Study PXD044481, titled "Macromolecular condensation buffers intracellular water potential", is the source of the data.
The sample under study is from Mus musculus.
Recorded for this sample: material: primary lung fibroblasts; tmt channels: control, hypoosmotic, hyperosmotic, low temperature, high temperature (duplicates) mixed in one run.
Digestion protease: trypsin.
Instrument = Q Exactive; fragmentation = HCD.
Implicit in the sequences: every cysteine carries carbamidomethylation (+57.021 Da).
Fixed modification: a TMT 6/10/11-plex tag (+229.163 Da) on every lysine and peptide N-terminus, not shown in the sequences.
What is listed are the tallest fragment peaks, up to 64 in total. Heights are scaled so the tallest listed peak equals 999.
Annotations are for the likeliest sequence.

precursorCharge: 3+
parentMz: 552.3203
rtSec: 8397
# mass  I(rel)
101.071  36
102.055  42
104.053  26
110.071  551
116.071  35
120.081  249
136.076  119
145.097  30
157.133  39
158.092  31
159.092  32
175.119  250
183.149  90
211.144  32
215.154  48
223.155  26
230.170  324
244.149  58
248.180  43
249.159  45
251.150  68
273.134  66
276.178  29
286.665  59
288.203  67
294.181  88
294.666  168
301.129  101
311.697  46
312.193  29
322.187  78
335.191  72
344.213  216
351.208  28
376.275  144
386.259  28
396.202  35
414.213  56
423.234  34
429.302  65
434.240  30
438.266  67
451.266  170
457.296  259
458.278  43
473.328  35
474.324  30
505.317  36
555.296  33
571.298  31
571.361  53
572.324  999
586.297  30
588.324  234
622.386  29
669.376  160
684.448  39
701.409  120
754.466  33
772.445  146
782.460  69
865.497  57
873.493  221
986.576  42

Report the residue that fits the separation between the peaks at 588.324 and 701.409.
The step is 113.085; leucine or isoleucine (L/I) has residue mass 113.084 and matches it.

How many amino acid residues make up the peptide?
12 amino acid residues.

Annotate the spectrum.
imm. H 110.071, imm. Y 136.076, y1-NH3 158.092, y1 175.119, int. PL-CO 183.149, int. PL 211.144, int. LH-CO 223.155, intact tag 230.170, int. LH 251.150, int. HY-CO 273.134, y2 288.203, int. PLT-H2O 294.181, y4²⁺ 294.666, int. HY 301.129, int. PLT 312.193, int. ALH 322.187, b1 344.213, y5²⁺ 351.208, int. LHY 414.213, int. TALH 423.234, a2 429.302, y3-NH3 434.240, y3 451.266, b2 457.296, b3-NH3 555.296, y4-NH3 571.298, b3 572.324, y4 588.324, b4 669.376, y5 701.409, a5 754.466, y6 772.445, b5 782.460, b6-H2O 865.497, y7 873.493, y8 986.576

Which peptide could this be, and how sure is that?
NIDPLTALHYLR
Confidence in the match: 0.99

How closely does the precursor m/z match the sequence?
Against the calculated m/z of 552.3208, the error is -0.9 ppm.

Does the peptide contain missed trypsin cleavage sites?
None.